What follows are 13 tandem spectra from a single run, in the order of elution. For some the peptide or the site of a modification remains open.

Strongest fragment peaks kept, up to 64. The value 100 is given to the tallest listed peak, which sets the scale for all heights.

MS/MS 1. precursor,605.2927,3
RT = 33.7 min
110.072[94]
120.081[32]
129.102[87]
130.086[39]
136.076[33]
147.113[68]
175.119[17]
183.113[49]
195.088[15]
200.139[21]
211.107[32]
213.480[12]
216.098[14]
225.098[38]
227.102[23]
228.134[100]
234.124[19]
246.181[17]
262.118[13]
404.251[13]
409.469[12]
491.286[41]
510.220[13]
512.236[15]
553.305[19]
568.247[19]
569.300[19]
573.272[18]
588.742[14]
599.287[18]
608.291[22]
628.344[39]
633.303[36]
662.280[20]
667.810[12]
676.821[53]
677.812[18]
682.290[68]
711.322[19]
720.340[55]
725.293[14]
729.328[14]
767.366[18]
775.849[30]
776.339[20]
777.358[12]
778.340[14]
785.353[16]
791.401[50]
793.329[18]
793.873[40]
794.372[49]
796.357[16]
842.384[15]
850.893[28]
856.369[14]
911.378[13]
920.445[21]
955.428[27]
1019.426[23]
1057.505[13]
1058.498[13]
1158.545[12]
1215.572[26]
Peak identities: 147.113 (y1), 246.181 (y2), 404.251 (y4), 491.286 (y5), 628.344 (y6), 791.401 (y7), 920.445 (y8), 1057.505 (y9), 1158.545 (y10), 1215.572 (y11), 608.291 (y11^2+), 676.821 (y12^2+), 720.340 (y13^2+), 793.873 (y14^2+), 850.893 (y15^2+), 228.134 (b2), 599.287 (b5), 512.236 (b9^2+), 129.102 (y1-18), 130.086 (y1-17), 667.810 (y12-18^2+), 785.353 (y14-17^2+), 842.384 (y15-17^2+), 211.107 (b2-17), 775.849 (b14-18^2+), 776.339 (b14-17^2+), 200.139 (a2), 195.088 (internal-HG), 225.098 (internal-SH), 234.124 (internal-NF-28), 262.118 (internal-NF), 110.072 (immonium H), 120.081 (immonium F), 136.076 (immonium Y), 794.372 (y14^2+ isotope)
Best match: LNFSHGTHEYHSGTVK (75%)

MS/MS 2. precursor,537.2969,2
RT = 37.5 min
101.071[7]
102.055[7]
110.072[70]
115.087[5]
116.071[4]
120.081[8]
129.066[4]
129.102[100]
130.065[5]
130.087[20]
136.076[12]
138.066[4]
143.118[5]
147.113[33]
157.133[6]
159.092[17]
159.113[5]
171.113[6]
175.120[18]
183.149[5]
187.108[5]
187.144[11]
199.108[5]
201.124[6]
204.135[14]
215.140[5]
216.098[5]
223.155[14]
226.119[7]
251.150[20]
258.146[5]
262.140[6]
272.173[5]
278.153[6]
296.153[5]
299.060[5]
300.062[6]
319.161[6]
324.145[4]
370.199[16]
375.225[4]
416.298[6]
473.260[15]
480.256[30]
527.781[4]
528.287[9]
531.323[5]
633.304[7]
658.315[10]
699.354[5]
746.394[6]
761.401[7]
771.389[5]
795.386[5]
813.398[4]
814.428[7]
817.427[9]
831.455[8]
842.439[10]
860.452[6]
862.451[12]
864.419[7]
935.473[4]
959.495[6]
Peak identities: 147.113 (y1), 633.304 (y5), 746.394 (y6), 817.427 (y7), 129.102 (y1-18), 130.087 (y1-17), 258.146 (y2-18), 528.287 (prec-18^2+), 101.071 (immonium Q), 102.055 (immonium E)
Best match: KQALEDLEK (80%)

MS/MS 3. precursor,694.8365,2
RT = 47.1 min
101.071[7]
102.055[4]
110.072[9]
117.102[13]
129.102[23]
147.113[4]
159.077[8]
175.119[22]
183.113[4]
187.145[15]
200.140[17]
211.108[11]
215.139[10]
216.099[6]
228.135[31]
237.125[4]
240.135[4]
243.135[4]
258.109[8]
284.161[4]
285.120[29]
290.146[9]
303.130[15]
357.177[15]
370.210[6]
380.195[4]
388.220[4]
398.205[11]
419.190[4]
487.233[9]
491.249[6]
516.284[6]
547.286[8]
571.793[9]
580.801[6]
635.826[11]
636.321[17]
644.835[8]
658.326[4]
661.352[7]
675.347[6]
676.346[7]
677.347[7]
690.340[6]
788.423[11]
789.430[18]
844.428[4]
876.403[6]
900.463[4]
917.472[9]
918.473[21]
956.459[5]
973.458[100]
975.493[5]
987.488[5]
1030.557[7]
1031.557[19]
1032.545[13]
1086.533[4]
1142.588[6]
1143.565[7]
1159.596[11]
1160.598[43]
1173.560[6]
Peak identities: 175.119 (y1), 516.284 (y4), 690.340 (y6), 876.403 (y8), 973.458 (y9), 487.233 (y9^2+), 1086.533 (y10), 1173.560 (y11), 159.077 (b2), 216.099 (b3), 303.130 (b4), 285.120 (b4-18), 398.205 (b5-18), 102.055 (immonium E)
Best match: SAGSIPGESSTPE(+14.02)R (85%)
Modifications: methylation on E13; Calculated monoisotopic mass: 1387.6579 Da

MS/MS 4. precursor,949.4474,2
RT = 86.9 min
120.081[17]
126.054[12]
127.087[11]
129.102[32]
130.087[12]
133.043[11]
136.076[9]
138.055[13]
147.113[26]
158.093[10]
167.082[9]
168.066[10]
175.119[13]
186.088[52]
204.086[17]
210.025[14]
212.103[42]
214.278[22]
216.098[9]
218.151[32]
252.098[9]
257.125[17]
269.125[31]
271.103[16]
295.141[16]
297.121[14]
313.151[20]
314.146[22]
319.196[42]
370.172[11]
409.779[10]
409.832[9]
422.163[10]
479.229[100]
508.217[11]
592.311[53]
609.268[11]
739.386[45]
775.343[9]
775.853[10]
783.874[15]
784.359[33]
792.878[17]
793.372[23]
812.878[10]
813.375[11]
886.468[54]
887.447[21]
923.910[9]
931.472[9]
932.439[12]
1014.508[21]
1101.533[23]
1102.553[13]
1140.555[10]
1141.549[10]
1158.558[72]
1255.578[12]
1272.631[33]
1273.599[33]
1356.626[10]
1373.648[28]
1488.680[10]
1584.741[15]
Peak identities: 147.113 (y1), 218.151 (y2), 319.196 (y3), 479.229 (y4), 592.311 (y5), 739.386 (y6), 1014.508 (y8), 1101.533 (y9), 1158.558 (y10), 1373.648 (y12), 1584.741 (y14), 792.878 (y14^2+), 186.088 (b2), 257.125 (b3), 314.146 (b4), 129.102 (y1-18), 130.087 (y1-17), 1140.555 (y10-18), 1141.549 (y10-17), 1255.578 (y11-17), 1356.626 (y12-17), 783.874 (y14-18^2+), 784.359 (y14-17^2+), 812.878 (y15-17^2+), 297.121 (b4-17), 508.217 (b6-17), 609.268 (b7-17), 158.093 (a2), 212.103 (internal-PN), 216.098 (internal-NT), 269.125 (internal-GPN), 295.141 (internal-PNT-18), 313.151 (internal-PNT), 370.172 (internal-GPNT), 120.081 (immonium F), 133.043 (immonium C(cam)), 793.372 (y14^2+ isotope), 813.375 (y15-17^2+ isotope)
Best match: ANAGPNTNGSQFFLC(+57.02)TAK (50%); else ANAGPNTNGSQFFIC(+57.02)TAK (50%)

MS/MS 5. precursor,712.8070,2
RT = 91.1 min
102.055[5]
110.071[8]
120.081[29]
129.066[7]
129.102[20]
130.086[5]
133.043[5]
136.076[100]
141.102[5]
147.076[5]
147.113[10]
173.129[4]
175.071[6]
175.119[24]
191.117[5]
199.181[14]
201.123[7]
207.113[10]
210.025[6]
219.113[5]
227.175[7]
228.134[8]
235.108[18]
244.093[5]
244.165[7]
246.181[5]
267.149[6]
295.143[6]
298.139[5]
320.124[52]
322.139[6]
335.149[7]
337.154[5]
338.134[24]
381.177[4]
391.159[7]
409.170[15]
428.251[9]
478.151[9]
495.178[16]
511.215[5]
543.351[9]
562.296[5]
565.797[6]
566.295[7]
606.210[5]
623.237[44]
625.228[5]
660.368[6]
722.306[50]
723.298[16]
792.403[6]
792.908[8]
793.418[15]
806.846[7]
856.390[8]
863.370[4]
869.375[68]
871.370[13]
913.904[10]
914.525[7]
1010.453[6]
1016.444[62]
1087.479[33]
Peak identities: 175.119 (y1), 335.149 (y2), 495.178 (y3), 623.237 (y4), 722.306 (y5), 869.375 (y6), 1016.444 (y7), 1087.479 (y8), 175.071 (b2), 338.134 (b3), 409.170 (b4), 478.151 (y3-17), 606.210 (y4-17), 320.124 (b3-18), 391.159 (b4-18), 147.076 (a2), 381.177 (a4), 191.117 (internal-AF-28), 207.113 (internal-YA-28), 219.113 (internal-AF), 228.134 (internal-VQ), 235.108 (internal-YA), 267.149 (internal-FF-28), 295.143 (internal-FF), 322.139 (internal-SYA), 120.081 (immonium F), 133.043 (immonium C(cam)), 136.076 (immonium Y)
Best match: SSYAFFVQC(+57.02)C(+57.02)R (99%)
Modifications: carbamidomethylation on C9 and carbamidomethylation on C10; Calculated monoisotopic mass: 1423.6013 Da; Specificity: one end was not made by the enzyme

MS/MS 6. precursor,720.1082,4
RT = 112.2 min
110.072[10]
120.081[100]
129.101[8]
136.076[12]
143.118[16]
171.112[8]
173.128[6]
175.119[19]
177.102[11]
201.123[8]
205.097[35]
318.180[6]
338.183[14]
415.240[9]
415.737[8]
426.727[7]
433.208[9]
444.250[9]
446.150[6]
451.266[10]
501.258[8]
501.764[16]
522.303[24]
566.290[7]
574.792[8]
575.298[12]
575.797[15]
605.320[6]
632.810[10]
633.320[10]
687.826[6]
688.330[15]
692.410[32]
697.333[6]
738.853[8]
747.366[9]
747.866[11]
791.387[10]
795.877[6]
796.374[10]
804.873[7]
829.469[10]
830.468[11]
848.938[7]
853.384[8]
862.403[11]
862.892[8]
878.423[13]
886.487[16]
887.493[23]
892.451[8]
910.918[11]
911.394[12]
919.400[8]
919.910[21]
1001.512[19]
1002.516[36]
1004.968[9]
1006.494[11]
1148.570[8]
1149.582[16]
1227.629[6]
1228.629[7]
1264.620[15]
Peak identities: 175.119 (y1), 796.374 (y6), 1006.494 (y8), 848.938 (y15^2+), 566.290 (y15^3+), 892.451 (y16^2+), 862.892 (b15-18^2+), 110.072 (immonium H), 120.081 (immonium F), 136.076 (immonium Y)
Best match: VHC(+57.02)C(+57.02)LYFISPTGHGLKPLDVEFMR selected as M+1 (25%)

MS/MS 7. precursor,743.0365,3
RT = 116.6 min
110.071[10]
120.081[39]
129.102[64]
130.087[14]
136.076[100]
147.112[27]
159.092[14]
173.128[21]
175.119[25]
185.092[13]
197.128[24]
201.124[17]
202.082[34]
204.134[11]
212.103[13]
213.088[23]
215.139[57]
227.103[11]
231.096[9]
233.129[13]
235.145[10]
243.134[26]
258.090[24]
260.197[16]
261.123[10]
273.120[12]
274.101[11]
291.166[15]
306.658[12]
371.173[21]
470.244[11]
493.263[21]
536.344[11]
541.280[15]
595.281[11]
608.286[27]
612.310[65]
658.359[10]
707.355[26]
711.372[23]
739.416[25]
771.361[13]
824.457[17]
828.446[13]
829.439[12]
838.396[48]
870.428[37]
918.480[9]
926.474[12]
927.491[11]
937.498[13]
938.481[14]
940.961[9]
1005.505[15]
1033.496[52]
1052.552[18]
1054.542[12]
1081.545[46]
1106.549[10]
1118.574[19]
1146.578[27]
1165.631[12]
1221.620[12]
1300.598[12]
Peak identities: no ion series assigned
Best match: no confident match

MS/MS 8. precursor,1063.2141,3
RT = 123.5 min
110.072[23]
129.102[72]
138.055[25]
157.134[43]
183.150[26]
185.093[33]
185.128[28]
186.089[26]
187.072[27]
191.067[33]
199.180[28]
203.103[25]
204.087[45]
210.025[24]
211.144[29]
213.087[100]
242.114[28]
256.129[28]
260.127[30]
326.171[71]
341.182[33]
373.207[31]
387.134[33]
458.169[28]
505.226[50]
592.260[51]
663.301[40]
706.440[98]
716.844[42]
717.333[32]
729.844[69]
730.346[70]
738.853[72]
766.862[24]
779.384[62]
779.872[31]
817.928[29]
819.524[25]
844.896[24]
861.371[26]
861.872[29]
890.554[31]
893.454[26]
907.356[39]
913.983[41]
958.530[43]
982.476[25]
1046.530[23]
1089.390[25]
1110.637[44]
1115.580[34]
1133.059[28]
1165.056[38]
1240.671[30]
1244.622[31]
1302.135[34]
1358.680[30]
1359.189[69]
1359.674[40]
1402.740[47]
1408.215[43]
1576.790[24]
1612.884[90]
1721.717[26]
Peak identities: 706.440 (y6), 819.524 (y7), 890.554 (y8), 1110.637 (y10), 1402.740 (y12), 1612.884 (y14), 1244.622 (y23^2+), 1302.135 (y24^2+), 1408.215 (y26^2+), 203.103 (b2), 260.127 (b3), 373.207 (b4), 738.853 (b15^2+), 893.454 (b18^2+), 1358.680 (b26^2+), 185.093 (b2-18), 242.114 (b3-18), 729.844 (b15-18^2+), 779.384 (b16-18^2+), 110.072 (immonium H), 730.346 (b15-18^2+ isotope), 1359.189 (b26^2+ isotope)
Best match: TTGIVLDSGDGVTHTVPIYEGYALPHAILR and a sodium ion in place of a proton (+21.982 Da), position not fixed by the fragments (40%)

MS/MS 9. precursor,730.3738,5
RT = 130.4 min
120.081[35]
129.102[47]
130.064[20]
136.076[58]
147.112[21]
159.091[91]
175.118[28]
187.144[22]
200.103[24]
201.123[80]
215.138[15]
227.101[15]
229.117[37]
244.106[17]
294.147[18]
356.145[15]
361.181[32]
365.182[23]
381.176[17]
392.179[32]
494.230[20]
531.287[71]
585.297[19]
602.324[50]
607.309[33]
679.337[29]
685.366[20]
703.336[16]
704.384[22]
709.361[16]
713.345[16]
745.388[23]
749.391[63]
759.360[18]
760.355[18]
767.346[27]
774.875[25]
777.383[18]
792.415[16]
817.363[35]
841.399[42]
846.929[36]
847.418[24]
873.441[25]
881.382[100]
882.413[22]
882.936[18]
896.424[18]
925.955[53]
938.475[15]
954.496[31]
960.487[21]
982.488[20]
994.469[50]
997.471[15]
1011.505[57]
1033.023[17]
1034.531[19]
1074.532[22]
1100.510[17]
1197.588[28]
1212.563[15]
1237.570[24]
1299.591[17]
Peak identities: 147.112 (y1), 679.337 (y6), 792.415 (y7), 1034.531 (y9), 846.929 (y16^2+), 925.955 (y18^2+), 982.488 (y19^2+), 1033.023 (y20^2+), 745.388 (b7), 1100.510 (b10), 607.309 (b11^2+), 129.102 (y1-18), 1074.532 (y10-17), 873.441 (y17-18^2+)
Best match: MSKPVTTPEEIAQVATISAN(+0.98)GDKSVGELISDAMKK selected as M+1 (90%)
Modifications: deamidation on N20; Calculated monoisotopic mass: 3645.8481 Da

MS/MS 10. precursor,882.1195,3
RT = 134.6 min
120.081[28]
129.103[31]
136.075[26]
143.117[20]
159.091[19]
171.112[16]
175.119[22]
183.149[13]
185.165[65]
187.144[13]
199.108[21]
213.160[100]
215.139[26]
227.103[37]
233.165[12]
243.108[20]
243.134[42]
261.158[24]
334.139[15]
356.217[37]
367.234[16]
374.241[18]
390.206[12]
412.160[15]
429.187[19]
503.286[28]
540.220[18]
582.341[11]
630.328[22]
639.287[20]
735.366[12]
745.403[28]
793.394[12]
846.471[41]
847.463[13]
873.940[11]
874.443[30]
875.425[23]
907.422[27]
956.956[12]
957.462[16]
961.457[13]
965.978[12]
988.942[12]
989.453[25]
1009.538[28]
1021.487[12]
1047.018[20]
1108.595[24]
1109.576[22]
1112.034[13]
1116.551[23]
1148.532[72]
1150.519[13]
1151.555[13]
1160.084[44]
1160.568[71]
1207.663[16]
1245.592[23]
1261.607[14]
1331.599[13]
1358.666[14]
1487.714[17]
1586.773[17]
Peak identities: no ion series assigned
Best match: not identified

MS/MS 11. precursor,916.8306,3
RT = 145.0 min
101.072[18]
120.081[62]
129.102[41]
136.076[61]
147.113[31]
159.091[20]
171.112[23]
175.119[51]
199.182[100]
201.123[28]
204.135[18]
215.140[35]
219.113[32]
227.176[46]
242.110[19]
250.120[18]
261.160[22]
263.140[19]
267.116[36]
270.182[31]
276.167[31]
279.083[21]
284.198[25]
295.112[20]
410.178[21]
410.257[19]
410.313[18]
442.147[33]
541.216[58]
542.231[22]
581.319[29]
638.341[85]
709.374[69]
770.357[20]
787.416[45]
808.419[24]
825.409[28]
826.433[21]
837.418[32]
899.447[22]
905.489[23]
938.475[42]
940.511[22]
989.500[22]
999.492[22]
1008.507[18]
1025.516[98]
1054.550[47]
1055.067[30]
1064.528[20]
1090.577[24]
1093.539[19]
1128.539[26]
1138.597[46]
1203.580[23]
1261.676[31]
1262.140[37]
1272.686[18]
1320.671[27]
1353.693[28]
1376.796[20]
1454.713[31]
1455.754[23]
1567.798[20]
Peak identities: 175.119 (y1), 276.167 (y2), 581.319 (y5), 638.341 (y6), 709.374 (y7), 938.475 (y9), 1025.516 (y10), 1138.597 (y11), 1353.693 (y13), 1454.713 (y14), 1567.798 (y15), 1054.550 (y20^2+), 227.176 (b2), 284.198 (b3), 826.433 (b9), 808.419 (b9-18), 1376.796 (b14-18), 199.182 (a2), 171.112 (internal-LG), 201.123 (internal-LS), 215.140 (internal-LT), 101.072 (immonium Q)
Best match: LLGPSTAADILQLTNTLSTQAGPAHTR selected as M+1 (95%)
Modifications: none; Calculated monoisotopic mass: 2746.4614 Da

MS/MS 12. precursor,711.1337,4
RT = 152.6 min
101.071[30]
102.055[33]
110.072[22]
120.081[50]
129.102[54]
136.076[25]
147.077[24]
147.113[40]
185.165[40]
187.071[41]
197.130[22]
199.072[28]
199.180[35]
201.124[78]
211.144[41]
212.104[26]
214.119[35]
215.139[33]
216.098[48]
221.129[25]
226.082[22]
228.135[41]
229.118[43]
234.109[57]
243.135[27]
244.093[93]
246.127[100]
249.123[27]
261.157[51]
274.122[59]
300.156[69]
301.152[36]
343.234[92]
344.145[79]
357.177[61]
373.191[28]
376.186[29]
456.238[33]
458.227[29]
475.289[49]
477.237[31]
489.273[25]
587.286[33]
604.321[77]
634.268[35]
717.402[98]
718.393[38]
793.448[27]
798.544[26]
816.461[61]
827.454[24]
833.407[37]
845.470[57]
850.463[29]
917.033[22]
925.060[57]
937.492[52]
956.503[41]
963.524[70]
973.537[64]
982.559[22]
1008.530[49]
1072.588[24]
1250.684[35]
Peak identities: 147.113 (y1), 343.234 (y3), 798.544 (y7), 925.060 (y16^2+), 982.559 (y17^2+), 274.122 (b2), 373.191 (b3), 634.268 (b5), 129.102 (y1-18), 246.127 (a2), 102.055 (immonium E), 110.072 (immonium H), 120.081 (immonium F)
Best match: C(+57.02)IVTC(+57.02)LEDPNTFLLDHLLTLKPVK selected as M+2 (90%)
Modifications: carbamidomethylation on C1 and carbamidomethylation on C5; Calculated monoisotopic mass: 2838.5024 Da

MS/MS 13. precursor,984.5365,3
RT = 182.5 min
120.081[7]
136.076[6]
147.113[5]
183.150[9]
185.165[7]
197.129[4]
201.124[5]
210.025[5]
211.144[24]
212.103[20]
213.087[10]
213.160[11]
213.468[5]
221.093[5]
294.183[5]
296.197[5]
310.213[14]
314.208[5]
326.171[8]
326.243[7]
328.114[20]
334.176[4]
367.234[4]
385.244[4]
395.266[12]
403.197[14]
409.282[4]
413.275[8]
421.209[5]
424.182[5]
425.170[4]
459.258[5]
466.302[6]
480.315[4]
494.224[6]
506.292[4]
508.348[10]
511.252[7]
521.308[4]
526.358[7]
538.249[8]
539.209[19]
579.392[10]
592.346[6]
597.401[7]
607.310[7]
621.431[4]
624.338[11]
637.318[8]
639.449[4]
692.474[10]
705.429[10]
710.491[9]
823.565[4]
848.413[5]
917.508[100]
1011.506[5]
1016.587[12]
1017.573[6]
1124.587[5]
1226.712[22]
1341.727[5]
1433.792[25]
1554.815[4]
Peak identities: 147.113 (y1), 294.183 (y2), 521.308 (y4), 592.346 (y5), 705.429 (y6), 917.508 (y8), 459.258 (y8^2+), 1016.587 (y9), 1226.712 (y11), 213.160 (b2), 326.243 (b3), 413.275 (b4), 526.358 (b5), 639.449 (b6), 823.565 (b8), 395.266 (b4-18), 508.348 (b5-18), 621.431 (b6-18), 692.474 (b7-18), 185.165 (a2), 183.150 (internal-PL-28), 197.129 (internal-VP), 201.124 (internal-LS), 211.144 (internal-PL), 212.103 (internal-PN), 213.087 (internal-PD), 296.197 (internal-LLS-18), 310.213 (internal-PLV), 314.208 (internal-LLS), 326.171 (internal-DPL), 328.114 (internal-PDD), 385.244 (internal-SILA), 424.182 (internal-PNPD), 511.252 (internal-PDIAN), 538.249 (internal-PDDPL), 539.209 (internal-PNPDD), 624.338 (internal-PDIANL), 637.318 (internal-PDDPLV), 120.081 (immonium F)
Best match: VLLSILALM(+15.99)SEPNPDDPLVPDIANLFK selected as M+1 (75%); else VLLSILALMSEPNP(+15.99)DDPLVPDIANLFK selected as M+1 (10%); else VLLSILALMSEP(+15.99)NPDDPLVPDIANLFK selected as M+1 (10%)

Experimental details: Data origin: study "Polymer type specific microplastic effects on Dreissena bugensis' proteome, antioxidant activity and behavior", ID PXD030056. Sample: Dreissena rostriformis bugensis. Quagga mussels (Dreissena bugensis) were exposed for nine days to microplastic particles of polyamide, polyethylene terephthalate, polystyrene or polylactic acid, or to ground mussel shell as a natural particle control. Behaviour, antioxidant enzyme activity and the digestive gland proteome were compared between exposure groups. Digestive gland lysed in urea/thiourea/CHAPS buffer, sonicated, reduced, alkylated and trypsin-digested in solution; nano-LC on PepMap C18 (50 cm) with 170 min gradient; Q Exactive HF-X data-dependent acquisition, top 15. The digesting enzyme was trypsin. The peptides were measured on Q Exactive HF-X.